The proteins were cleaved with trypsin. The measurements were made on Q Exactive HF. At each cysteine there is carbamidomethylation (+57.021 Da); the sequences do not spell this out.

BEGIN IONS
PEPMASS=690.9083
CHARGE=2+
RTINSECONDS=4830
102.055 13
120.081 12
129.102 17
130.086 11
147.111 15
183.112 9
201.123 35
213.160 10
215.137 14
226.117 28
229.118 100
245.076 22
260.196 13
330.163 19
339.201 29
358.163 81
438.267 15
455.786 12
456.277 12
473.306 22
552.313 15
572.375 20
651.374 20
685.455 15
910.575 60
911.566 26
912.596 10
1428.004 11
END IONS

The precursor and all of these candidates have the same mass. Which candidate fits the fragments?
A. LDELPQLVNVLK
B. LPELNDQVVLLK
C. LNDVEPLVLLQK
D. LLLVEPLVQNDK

Answer: A
A count of matched b and y ions gives 9 for A, 2 for B, 1 for C and 1 for D.

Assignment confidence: high, 99%
Ions assigned:
m/z 147.111: y1+
m/z 260.196: y2+
m/z 473.306: y4+
m/z 572.375: y5+
m/z 685.455: y6+
m/z 910.575: y8+
m/z 455.786: y8++
m/z 229.118: b2+
m/z 358.163: b3+
m/z 129.102: y1-H2O+
m/z 130.086: y1-NH3+
m/z 456.277: y4-NH3+
m/z 201.123: a2+
m/z 330.163: a3+
m/z 213.160: internal LV
m/z 226.117: internal PQ
m/z 245.076: internal DE
m/z 339.201: internal LPQ
m/z 438.267: internal PQLV
m/z 552.313: internal PQLVN
m/z 102.055: immonium E